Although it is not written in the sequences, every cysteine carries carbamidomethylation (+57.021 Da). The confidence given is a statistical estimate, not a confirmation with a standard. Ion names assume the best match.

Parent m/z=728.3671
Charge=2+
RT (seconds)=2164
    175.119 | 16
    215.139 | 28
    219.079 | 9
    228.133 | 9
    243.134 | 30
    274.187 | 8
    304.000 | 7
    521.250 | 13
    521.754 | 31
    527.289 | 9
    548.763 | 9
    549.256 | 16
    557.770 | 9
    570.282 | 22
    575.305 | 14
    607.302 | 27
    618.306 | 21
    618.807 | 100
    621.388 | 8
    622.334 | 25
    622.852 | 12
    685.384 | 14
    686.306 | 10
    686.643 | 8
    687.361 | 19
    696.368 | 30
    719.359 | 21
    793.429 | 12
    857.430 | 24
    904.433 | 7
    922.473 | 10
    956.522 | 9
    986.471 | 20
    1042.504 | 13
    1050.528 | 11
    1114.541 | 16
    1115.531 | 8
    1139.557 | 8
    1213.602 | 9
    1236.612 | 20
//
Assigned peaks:
175.119 y1
215.139 a2
243.134 b2
548.763 y9-H2O^2
549.256 y9-NH3^2
557.770 y9^2
575.305 y10-CH4SO^2
607.302 y10^2
621.388 y5-CH4SO
685.384 y5
696.368 precursor-CH4SO^2
719.359 precursor-H2O^2
793.429 y7-CH4SO
857.430 y7
922.473 y8-CH4SO
986.471 y8
1050.528 y9-CH4SO
1114.541 y9
1213.602 y10
Call: EIVQEGDHM[+15.9949]IIR 99%
PTMs: oxidation on M9 | Formula: C61H102N18O21S | Calculated monoisotopic mass: 1454.7188 Da | Precursor error: +0.6 ppm | Matched intensity: 47% | Bond coverage: 6 of 11 | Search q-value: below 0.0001 | Measured neutral mass: 1454.720 Da | Order not fixed by the main ion series: E1-I2, G6-D7, H8-I11

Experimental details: Sample source (organism): Bos taurus. Testis tissue homogenized, digested with PreOmics iST kit; label-free DDA on Q Exactive HF-X with M-Class UPLC, C18 column, 85 min gradient. Protein cleavage by trypsin. For these spectra the fragmentation method was HCD.